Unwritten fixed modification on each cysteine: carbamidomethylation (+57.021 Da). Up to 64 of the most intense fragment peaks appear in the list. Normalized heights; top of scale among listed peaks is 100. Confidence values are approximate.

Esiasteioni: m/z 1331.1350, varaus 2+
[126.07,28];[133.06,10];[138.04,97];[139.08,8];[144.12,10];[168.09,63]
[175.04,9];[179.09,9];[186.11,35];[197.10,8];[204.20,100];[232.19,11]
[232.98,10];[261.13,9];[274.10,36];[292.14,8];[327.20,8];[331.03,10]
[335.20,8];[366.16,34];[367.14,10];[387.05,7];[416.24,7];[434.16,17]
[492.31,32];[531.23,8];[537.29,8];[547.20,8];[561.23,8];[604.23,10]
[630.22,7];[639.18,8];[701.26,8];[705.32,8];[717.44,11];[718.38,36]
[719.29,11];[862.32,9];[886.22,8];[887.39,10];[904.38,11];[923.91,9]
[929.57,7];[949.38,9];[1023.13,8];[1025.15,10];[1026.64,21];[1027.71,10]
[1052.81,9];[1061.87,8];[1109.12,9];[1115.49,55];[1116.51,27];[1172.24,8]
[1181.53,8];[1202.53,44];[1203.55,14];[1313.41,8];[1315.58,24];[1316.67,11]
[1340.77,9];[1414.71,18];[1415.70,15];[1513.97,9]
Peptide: AVCSGEITDSAGVVLSPNWPEPYGR (prob. 99%)
Modifications: only the fixed ones | Calculated monoisotopic mass: 2660.2541 Da | Precursor error: +0.5 ppm | Explained intensity: 34% | Cleavages seen: 13 of 24 | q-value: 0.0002 | Source protein: Seizure protein 6 homolog (SEZ6, Q53EL9) | Protein positions: 591-615 | Taxon: Homo sapiens | Observed mass: 2660.255 Da
Peak labels: {"175.04": "y1", "232.19": "y2", "331.03": "b3", "492.31": "y4", "604.23": "b6", "701.26": "y6-NH3", "717.44": "b7", "718.38": "y6", "719.29": "y6 13C", "887.39": "y7-NH3", "904.38": "y7", "1115.49": "y9", "1116.51": "y9 13C", "1202.53": "y10", "1203.55": "y10 13C", "1315.58": "y11", "1316.67": "y11 13C", "1414.71": "y12", "1415.70": "y12 13C", "1513.97": "y13"}

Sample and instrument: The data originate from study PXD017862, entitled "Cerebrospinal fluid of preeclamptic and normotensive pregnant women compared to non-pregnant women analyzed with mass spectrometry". The sample derives from Homo sapiens. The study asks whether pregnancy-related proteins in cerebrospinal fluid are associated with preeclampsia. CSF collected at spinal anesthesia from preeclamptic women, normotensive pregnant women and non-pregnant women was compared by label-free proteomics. Conditions of this sample: material: cerebrospinal fluid; clinical group: preeclampsia. Enzymatic digestion was performed using trypsin. Data were collected on Orbitrap Fusion Lumos. The fragment scans are low resolution (about ±0.5 m/z).